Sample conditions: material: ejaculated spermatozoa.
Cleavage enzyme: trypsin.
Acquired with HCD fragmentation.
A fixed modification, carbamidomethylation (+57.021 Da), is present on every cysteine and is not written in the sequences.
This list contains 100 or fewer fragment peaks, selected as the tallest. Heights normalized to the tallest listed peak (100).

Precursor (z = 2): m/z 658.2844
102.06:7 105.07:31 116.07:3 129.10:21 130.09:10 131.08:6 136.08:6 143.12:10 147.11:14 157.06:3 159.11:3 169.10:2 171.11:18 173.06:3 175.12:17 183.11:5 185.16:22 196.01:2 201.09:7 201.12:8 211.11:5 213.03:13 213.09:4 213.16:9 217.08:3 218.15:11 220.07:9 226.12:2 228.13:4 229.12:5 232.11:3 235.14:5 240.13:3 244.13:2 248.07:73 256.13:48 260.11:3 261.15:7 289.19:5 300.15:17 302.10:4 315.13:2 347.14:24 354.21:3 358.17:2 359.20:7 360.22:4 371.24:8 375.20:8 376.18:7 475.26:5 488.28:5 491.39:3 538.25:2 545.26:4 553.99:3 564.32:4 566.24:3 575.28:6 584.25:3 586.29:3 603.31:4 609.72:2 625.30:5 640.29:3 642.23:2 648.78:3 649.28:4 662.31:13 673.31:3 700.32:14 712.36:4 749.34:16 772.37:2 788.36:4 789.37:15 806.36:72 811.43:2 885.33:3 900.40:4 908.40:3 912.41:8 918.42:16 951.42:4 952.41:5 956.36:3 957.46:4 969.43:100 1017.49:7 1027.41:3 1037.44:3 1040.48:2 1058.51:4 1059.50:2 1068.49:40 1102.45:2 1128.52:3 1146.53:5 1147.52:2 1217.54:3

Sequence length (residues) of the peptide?
It has 12 residues.

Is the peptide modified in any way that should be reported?
No modification to report.

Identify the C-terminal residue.
The residue is arginine (R).

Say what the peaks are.
y9 969.43; b2 248.07; y8 806.36; y10 1068.49; b3 347.14; y1 175.12; y7 749.34; y6 662.31; a2 220.07; y3 375.20; int AE 201.09; immonium E 102.06; immonium Y 136.08; y5 575.28; y8-H2O 788.36; y9-H2O 951.42; int CV-CO 232.11; int CV 260.11; y3-NH3 358.17

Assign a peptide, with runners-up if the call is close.
#1 SCVYGSSAEAER (0.99)

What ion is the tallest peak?
Ion y9 is the peak at m/z 969.43: the last 9 residues (YGSSAEAER), charge 1+.